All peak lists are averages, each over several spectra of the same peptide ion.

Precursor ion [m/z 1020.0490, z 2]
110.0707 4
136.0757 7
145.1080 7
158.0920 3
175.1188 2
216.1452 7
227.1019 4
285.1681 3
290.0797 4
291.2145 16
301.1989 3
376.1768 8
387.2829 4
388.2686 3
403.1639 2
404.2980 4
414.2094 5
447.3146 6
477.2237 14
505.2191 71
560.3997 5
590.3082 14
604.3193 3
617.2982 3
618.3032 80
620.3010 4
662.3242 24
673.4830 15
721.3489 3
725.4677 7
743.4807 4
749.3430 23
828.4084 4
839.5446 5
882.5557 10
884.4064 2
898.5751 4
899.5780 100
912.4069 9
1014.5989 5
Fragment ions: y(1) 175.1188; y(2) 447.3146; y(3) 560.3997; y(4) 673.4830; y(6) 899.5780; y(7) 1014.5989; b(1) 216.1452; b(2) 376.1768; b(3) 505.2191; b(4) 618.3032; b(5) 749.3430; b(6) 912.4069; y(1)-NH3 158.0920; y(6)-NH3 882.5557; a(3) 477.2237; a(4) 590.3082; a(5) 721.3489; a(6) 884.4064; internal-PE 227.1019; internal-C(+57.02)E 290.0797; internal-C(+57.02)EL 403.1639; internal-PELIK(+144.10) 725.4677; imm. Y 136.0757; tag ion 145.1080
Putative peptide: (+144.10)-AC(+57.02)ELMYLDPELIK(+144.10)R
Posterior probability: 99%
Other contenders: nothing close
From protein: Myosin-A (MyoA, Q8IDR3)

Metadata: The sample was taken from Plasmodium falciparum. Spectra were acquired by HCD fragmentation.